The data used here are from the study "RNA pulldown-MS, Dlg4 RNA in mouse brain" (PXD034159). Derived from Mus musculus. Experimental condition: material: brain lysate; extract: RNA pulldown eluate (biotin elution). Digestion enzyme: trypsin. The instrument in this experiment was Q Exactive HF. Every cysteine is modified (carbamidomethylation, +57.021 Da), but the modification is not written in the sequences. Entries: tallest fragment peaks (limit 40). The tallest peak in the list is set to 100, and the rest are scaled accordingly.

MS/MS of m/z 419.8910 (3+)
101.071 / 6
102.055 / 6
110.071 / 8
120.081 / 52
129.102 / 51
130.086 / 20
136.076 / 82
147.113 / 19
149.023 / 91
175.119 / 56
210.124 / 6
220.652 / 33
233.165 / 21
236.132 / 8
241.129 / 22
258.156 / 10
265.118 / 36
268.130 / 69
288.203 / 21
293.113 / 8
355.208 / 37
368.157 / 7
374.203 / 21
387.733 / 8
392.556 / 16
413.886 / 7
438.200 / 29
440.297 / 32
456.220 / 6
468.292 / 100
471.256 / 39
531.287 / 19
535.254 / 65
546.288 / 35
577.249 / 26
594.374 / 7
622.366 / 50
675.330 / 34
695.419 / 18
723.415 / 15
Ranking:
1. TRPLPGTPSGM(+15.99)K - 99%
Molecular formula: C53H92N16O17S | Monoisotopic mass: 1256.6547 Da | Precursor mass error: -2.8 ppm | Explained intensity: 52% | Cleavages seen: 7 of 11 | Measured neutral mass: 1256.651 Da | Order not shown by the fragments: T1-R2, P5-G6, S9-M11
Peak identities:
  468.292 b4
  268.130 y5^2
  535.254 y5
  129.102 y1-H2O
  622.366 b6
  471.256 y5-CH4SO
  355.208 b3
  440.297 a4
  438.200 y4
  241.129 b2-NH3
  374.203 y4-CH4SO
  130.086 y1-NH3
  147.113 y1
  695.419 a7
  723.415 b7
  258.156 b2
  236.132 y5-CH4SO^2
  413.886 precursor-H2O^3
  594.374 a6